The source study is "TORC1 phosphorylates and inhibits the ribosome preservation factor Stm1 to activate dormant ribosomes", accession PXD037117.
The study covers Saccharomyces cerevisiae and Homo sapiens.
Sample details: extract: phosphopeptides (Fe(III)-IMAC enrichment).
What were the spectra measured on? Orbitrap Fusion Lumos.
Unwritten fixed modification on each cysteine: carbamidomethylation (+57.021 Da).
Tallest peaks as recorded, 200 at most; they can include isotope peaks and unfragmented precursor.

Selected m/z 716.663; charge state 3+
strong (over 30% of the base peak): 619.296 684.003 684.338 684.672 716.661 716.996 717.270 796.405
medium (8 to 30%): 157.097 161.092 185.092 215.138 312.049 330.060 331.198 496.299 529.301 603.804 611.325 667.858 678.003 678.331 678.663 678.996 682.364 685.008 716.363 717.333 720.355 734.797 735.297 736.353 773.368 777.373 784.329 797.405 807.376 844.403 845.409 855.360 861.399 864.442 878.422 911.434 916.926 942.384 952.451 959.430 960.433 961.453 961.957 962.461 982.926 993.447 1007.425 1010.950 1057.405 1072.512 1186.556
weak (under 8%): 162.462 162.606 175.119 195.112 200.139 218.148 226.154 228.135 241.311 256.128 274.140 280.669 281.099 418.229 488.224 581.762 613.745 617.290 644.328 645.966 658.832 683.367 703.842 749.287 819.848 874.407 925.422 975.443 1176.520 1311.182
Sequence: KTVDEYKNLDAEDES(ph)LAK
Confidence: 99%
Modifications: phosphorylation on S15 | Monoisotopic mass: 2146.9671 Da | Matched intensity: 43% | Backbone bonds with an ion: 6 of 17 | Measured neutral mass: 2146.967 Da | Order taken from the database: K1-Y6, N8-L9, A11-E12, D13-L16, A17-K18
Fragment ions: 200.14 (y2-H2O), 218.15 (y2), 529.30 (y5-H3PO4), 603.80 (b10++), 644.33 (y6-H3PO4), 684.00 (p-H3PO4+++), 684.34 (p-H3PO4+++ 13C), 684.67 (p-H3PO4+++ 13C2), 685.01 (p-H3PO4+++ 13C3), 703.84 (b12++), 716.66 (p+++), 717.00 (p+++ 13C), 717.33 (p+++ 13C2), 736.35 (b6), 773.37 (y7-H3PO4), 844.40 (y8-H3PO4), 845.41 (y8-H3PO4 13C), 861.40 (y15-H3PO4++), 864.44 (b7), 916.93 (b16-H3PO4++), 942.38 (y8), 952.45 (b17-H3PO4++), 959.43 (y9-H3PO4), 960.43 (y9-H3PO4 13C), 961.45 (b8-NH3), 962.46 (b8-NH3 13C), 1057.41 (y9), 1072.51 (y10-H3PO4), 1186.56 (y11-H3PO4)